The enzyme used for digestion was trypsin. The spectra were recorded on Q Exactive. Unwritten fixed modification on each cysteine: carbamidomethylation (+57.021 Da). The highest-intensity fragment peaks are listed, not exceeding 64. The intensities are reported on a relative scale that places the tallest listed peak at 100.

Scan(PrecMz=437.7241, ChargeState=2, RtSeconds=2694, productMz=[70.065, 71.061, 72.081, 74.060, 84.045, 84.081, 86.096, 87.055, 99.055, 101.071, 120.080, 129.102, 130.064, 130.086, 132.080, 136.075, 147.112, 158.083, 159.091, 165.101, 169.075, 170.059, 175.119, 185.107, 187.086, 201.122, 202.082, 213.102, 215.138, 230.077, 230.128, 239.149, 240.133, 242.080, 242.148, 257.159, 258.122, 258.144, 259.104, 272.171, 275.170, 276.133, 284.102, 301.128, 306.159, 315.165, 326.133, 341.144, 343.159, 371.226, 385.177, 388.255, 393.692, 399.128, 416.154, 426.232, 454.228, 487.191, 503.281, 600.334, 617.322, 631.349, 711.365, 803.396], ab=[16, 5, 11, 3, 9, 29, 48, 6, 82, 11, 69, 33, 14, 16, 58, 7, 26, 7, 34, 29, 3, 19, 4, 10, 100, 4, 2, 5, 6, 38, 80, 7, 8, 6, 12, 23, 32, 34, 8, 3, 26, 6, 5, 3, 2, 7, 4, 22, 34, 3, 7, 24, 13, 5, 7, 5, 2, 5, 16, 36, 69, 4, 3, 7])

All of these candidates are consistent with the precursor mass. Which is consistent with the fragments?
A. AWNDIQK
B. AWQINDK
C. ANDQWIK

The peptide is AWNDIQK (A). Count the b and y ions that match: 8 for A, 4 for B and 2 for C.

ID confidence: 0.99
Assigned peaks: imm(Q-NH3) (84.045), imm(K-NH3) (84.081), imm(L/I) (86.096), imm(N) (87.055), imm(Q) (101.071), y1-H2O (129.102), y1-NH3 (130.086), y1 (147.112), imm(W) (159.091), a2 (230.128), y2-H2O (257.159), b2 (258.122), y2-NH3 (258.144), y2 (275.170), int. NDI (343.159), y3-NH3 (371.226), y3 (388.255), y6-NH3++ (393.692), int. WND (416.154), b4 (487.191), y4 (503.281), y5 (617.322), y6 (803.396)